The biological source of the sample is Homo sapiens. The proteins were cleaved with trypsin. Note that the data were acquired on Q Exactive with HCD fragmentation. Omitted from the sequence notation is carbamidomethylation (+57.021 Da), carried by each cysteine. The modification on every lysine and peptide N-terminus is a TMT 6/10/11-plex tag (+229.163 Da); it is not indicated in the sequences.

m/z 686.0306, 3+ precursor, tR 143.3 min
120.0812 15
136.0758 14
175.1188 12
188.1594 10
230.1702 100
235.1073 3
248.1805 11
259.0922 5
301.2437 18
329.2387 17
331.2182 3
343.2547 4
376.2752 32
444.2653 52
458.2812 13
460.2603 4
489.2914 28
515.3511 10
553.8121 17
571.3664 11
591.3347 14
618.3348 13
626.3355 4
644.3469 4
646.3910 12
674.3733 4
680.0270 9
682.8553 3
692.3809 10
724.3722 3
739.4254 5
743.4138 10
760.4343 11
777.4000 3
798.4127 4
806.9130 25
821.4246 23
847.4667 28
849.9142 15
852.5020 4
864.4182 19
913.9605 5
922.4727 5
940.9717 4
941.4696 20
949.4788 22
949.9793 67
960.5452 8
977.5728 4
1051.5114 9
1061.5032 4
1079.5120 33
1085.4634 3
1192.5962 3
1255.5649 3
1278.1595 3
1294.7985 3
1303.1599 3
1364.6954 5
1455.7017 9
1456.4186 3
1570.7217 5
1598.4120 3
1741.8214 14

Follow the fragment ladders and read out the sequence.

The precursor's neutral mass is 2055.070 Da, given m/z 686.0306 and charge 3+.

y ladder as read from the C-terminus, with water plus a proton (19.018) as the base:
y1 376.2752: +357.2574 = K(+229.16)
y 977.5728: +601.2976 = unidentified residues
y 1364.6954: +387.1226 = unidentified residues
What is left from the last y ion to MH+: 691.38 = unidentified residues

b series, read from the N-terminus, beginning at a proton (1.007):
b1 329.2387: +328.2314 = V with the terminal +229.16
b2 444.2653: +115.0266 = D
b3 591.3347: +147.0694 = F
b4 692.3809: +101.0462 = T
b5 821.4246: +129.0437 = E
b7 1079.5120: +258.0874 = tentatively E + E
b8 1192.5962: +113.0842 = L/I

Joining the ladders at b 1192.5962 and y 376.2752: 488.21 = unidentified residues

That gives VDFTE{258.0874}L{488.21}K; these steps do not settle the rest. L stands for leucine or isoleucine, which have the same mass.

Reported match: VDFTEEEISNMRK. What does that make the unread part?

258.0874 Da is EE, whose residues add up to 258.085.
488.21 Da is SNMR, whose residues add up to 488.217.
The peptide's calculated mass is 2055.071 Da.

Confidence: 99%
Ion assignments:
y1	376.2752
y6	977.5728
y6++	489.2914
y7++	553.8121
y8++	618.3348
y9	1364.6954
y9++	682.8553
y11++	806.9130
y12++	864.4182
b1	329.2387
b2	444.2653
b3	591.3347
b4	692.3809
b5	821.4246
b7	1079.5120
b8	1192.5962
y2-NH3	515.3511
y3-NH3	646.3910
y4-NH3	760.4343
y5-NH3	847.4667
y6-NH3	960.5452
y10-H2O++	724.3722
b4-H2O	674.3733
b7-H2O	1061.5032
a1	301.2437
a7	1051.5114
p-H2O+++	680.0270
int(EE)	259.0922
immonium F	120.0812
whole tag	230.1702